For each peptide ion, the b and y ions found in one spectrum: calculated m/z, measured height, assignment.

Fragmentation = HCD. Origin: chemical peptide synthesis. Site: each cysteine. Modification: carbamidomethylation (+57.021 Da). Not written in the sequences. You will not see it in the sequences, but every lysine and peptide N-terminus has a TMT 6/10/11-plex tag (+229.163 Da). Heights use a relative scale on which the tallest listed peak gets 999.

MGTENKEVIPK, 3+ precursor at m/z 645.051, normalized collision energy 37
BEGIN PEAKS
361.2107 100 b_1
376.2757 160 y_1
418.2321 30 b_2
473.3285 999 y_2
519.2798 40 b_3
560.3152 90 b_6 2+
586.4125 160 y_3
624.8365 490 b_7 2+
643.4158 80 y_7 2+
648.3224 90 b_4
674.3708 450 b_8 2+
685.4810 90 y_4
707.9371 20 y_8 2+
730.9128 300 b_9 2+
758.4610 30 y_9 2+
762.3654 40 b_5
786.9717 150 y_10 2+
814.5236 60 y_5
1248.6659 50 b_7
1347.7343 70 b_8
1460.8184 70 b_9
END PEAKS

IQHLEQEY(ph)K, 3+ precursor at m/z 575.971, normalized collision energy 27
BEGIN PEAKS
304.6895 380 b_3 2+
343.2543 40 b_1
361.2315 370 b_4 2+
374.6776 110 y_3 2+
376.2757 350 y_1
425.7528 999 b_5 2+
438.7069 460 y_4 2+
471.3128 150 b_2
489.7821 679 b_6 2+
503.2282 150 y_5 2+
554.3034 460 b_7 2+
559.7703 340 y_6 2+
608.3718 579 b_3
619.3054 370 y_2
628.2997 40 y_7 2+
675.8182 140 b_8 2+
721.4558 240 b_4
748.3480 290 y_3
850.4984 300 b_5
876.4066 90 y_4
1005.4492 100 y_5
END PEAKS

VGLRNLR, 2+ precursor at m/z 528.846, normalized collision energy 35
BEGIN PEAKS
175.1190 999 y_1
288.2030 180 y_2
328.2263 160 b_4 2+
329.2386 260 b_1
364.7299 60 y_6 2+
385.2477 40 b_5 2+
386.2601 110 b_2
402.2459 120 y_3
441.7898 190 b_6 2+
655.4453 100 b_4
671.4311 50 y_5
728.4526 220 y_6
769.4882 110 b_5
882.5723 380 b_6
END PEAKS

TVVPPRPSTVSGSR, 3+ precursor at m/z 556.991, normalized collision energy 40
BEGIN PEAKS
175.1190 460 y_1
262.1510 20 y_2
319.1725 30 y_3
331.2179 230 b_1
395.7063 30 y_8 2+
406.2045 90 y_4
430.2863 629 b_2
440.2843 200 b_6 2+
505.2729 60 y_5
522.2833 20 y_10 2+
529.3547 999 b_3
532.3267 20 b_8 2+
570.8096 280 y_11 2+
582.8505 100 b_9 2+
606.3206 90 y_6
620.3439 90 y_12 2+
626.4075 20 b_4
632.3848 60 b_10 2+
669.8781 100 y_13 2+
675.9008 60 b_11 2+
693.3526 140 y_7
704.4115 90 b_12 2+
747.9275 120 b_13 2+
790.4053 759 y_8
1043.5592 10 y_10
1140.6119 30 y_11
1338.7488 10 y_13
END PEAKS

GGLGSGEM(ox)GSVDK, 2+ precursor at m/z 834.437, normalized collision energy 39
BEGIN PEAKS
287.1917 110 b_1
344.2131 210 b_2
376.2757 999 y_1
457.2972 210 b_3
491.3027 190 y_2
514.3187 140 b_4
590.3711 110 y_3
601.3507 110 b_5
658.3721 90 b_6
677.4031 60 y_4
734.4246 160 y_5
787.4147 250 b_7
881.4600 10 y_6
934.4501 10 b_8
1078.5037 10 b_10
1292.5990 20 b_12
END PEAKS

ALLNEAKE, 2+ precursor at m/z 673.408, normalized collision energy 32
BEGIN PEAKS
301.2073 929 b_1
414.2914 879 b_2
505.3183 270 y_2
527.3754 679 b_3
576.3555 589 y_3
599.8817 999 b_7 2+
641.4184 320 b_4
705.3980 280 y_4
770.4610 430 b_5
819.4410 689 y_5
841.4981 180 b_6
932.5250 500 y_6
1045.6091 410 y_7
END PEAKS

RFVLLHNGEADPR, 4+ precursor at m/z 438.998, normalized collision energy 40
BEGIN PEAKS
175.1190 579 y_1
193.6393 40 b_1 2+
267.1735 30 b_2 2+
272.1717 999 y_2
316.7077 60 b_3 2+
332.5499 60 b_6 3+
370.5642 90 b_7 3+
373.2498 190 b_4 2+
386.2713 30 b_1
389.5714 100 b_8 3+
429.7918 390 b_5 2+
498.3212 140 b_6 2+
533.3397 20 b_2
555.3427 30 b_7 2+
583.8535 20 b_8 2+
632.4081 60 b_3
648.3747 10 b_9 2+
745.4922 150 b_4
858.5763 120 b_5
END PEAKS

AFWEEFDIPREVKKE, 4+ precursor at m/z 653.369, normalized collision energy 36
BEGIN PEAKS
301.2073 60 b_1
431.7917 10 y_3 2+
448.2757 70 b_2
448.6186 70 y_7 3+
481.3260 30 y_4 2+
486.3132 999 y_8 3+
524.6556 10 y_9 3+
545.8472 30 y_5 2+
573.6783 150 y_10 3+
616.6926 80 y_11 3+
634.3550 60 b_3
659.7067 20 y_12 3+
672.4242 50 y_7 2+
721.7332 30 y_13 3+
728.9662 30 y_8 2+
763.3976 70 b_4
770.7560 50 y_14 3+
786.4797 20 y_9 2+
860.0139 20 y_10 2+
892.4402 60 b_5
924.5352 20 y_11 2+
989.0565 30 y_12 2+
1082.0962 20 y_13 2+
1154.5356 120 b_7
END PEAKS

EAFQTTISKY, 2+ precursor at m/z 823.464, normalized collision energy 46
BEGIN PEAKS
359.2128 999 b_1
430.2499 709 b_2
539.3391 90 y_2
577.3184 390 b_3
626.3711 160 y_3
705.3769 290 b_4
739.4551 50 y_4
806.4246 130 b_5
840.5028 30 y_5
907.4723 60 b_6
941.5505 20 y_6
END PEAKS

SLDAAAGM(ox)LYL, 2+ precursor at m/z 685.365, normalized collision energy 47
BEGIN PEAKS
132.1019 20 y_1
295.1652 80 y_2
317.2022 140 b_1
430.2863 100 b_2
545.3132 819 b_3
616.3503 859 b_4
687.3875 999 b_5
758.4246 320 b_6
815.4460 899 b_7
962.4814 40 b_8
END PEAKS

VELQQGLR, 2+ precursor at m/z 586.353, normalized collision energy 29
BEGIN PEAKS
175.1190 999 y_1
329.2386 609 b_1
345.2245 50 y_3
458.2812 599 b_2
473.2831 100 y_4
571.3653 350 b_3
601.3416 150 y_5
699.4238 490 b_4
714.4257 539 y_6
827.4824 400 b_5
843.4683 729 y_7
884.5039 579 b_6
997.5880 699 b_7
END PEAKS

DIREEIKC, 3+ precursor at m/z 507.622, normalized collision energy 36
BEGIN PEAKS
179.0485 80 y_1
307.6948 70 b_3 2+
345.1971 559 b_1
372.2161 40 b_4 2+
436.7374 120 b_5 2+
458.2812 90 b_2
493.2794 30 b_6 2+
536.3064 300 y_2
588.8340 999 y_7 2+
614.3823 20 b_3
649.3904 150 y_3
778.4330 70 y_4
872.4675 30 b_5
907.4756 80 y_5
985.5516 40 b_6
END PEAKS

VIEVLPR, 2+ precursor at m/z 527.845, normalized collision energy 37
BEGIN PEAKS
175.1190 310 y_1
272.1717 280 y_2
329.2386 410 b_1
385.2558 70 y_3
442.3227 210 b_2
484.3242 470 y_4
571.3653 999 b_3
613.3668 160 y_5
670.4337 989 b_4
726.4509 500 y_6
783.5178 559 b_5
END PEAKS